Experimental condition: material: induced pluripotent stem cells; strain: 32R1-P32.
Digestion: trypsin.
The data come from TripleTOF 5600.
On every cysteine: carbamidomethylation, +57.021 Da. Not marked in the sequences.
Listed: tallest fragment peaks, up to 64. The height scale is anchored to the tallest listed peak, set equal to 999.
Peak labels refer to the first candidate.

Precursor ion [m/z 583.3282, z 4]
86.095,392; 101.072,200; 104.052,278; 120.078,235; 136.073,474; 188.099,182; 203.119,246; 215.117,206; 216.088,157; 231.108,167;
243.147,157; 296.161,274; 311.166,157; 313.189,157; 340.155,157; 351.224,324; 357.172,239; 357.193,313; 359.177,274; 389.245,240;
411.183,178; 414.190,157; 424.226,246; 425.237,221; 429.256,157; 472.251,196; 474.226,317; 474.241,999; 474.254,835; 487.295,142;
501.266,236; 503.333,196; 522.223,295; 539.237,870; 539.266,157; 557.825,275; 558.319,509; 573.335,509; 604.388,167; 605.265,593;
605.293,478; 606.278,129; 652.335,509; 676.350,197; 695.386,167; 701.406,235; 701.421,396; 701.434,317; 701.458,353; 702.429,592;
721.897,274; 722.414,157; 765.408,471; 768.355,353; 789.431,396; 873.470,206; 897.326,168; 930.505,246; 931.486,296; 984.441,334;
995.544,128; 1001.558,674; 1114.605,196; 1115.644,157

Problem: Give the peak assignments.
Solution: 503.333 [y4], 604.388 [y5], 701.434 [y6], 351.224 [y6++], 930.505 [y8], 501.266 [y9++], 1114.605 [y10], 557.825 [y10++], 721.897 [y13++], 359.177 [b3], 472.251 [b4], 676.350 [b6], 789.431 [b7], 203.119 [a2], 86.095 [Imm-L/I], 101.072 [Imm-Q], 104.052 [Imm-M], 120.078 [Imm-F]

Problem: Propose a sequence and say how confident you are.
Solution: VMQLFGLVNTLLANDPTSLRK
Est. probability: 99%